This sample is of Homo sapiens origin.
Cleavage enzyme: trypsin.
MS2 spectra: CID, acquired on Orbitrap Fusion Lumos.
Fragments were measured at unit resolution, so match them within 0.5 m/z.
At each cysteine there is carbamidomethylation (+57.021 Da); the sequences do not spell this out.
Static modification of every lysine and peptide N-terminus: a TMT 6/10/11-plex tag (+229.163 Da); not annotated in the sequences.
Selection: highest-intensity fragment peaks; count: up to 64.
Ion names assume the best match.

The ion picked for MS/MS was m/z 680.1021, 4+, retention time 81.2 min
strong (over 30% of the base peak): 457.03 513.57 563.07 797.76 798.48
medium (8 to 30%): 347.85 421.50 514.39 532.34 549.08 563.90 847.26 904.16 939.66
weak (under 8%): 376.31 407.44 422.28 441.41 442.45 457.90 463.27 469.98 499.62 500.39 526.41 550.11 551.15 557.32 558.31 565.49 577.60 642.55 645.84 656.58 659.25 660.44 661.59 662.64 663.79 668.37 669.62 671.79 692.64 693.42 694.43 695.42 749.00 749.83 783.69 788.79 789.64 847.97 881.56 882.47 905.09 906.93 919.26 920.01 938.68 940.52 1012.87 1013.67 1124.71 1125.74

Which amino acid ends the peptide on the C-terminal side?
R = arginine.

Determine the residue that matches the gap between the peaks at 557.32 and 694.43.
The peaks are 137.11 apart, matching histidine (H) with residue mass 137.06.

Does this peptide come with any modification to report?
No, none to report.

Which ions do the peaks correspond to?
{"b4++": 347.85, "b5++": 421.50, "y9++": 441.41, "b6++": 457.03, "b7++": 513.57, "y6-H2O or y16+++": 532.34, "b3": 557.32, "b8++": 563.07, "b4": 694.43, "y15++": 749.00, "y16++": 797.76, "y17++": 847.26, "b8": 1124.71}

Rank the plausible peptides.
TPEHFALVPLTESQGPPHSGSGSR (0.99)

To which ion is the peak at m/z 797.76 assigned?
m/z 797.76, ion y16++, the last 16 residues (PLTESQGPPHSGSGSR), charge 2+.

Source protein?
AF4/FMR2 family member 1 (AFF1, P51825), residues 697 to 720.

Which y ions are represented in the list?
y9, y15, y16 and y17.

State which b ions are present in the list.
b3, b4, b5, b6, b7 and b8.